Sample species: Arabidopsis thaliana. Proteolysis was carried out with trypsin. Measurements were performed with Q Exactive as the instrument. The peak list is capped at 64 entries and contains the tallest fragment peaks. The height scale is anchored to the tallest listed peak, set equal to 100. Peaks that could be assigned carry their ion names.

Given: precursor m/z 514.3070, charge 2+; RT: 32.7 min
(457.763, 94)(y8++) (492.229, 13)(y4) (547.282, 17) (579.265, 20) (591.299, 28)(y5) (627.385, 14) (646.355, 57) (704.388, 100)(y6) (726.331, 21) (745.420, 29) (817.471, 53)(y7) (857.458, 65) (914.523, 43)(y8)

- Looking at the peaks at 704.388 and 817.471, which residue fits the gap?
  The distance between the peaks is 113.083, which fits the residue mass of leucine or isoleucine (L/I), 113.084.

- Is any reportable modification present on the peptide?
  No modifications to list.

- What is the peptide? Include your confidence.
  - IPILVDTEK | 99%

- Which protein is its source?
  PfkB-like carbohydrate kinase family protein (At4g28706, F4JM15), residues 206 to 214 (not unique: other genes encoding it, 3).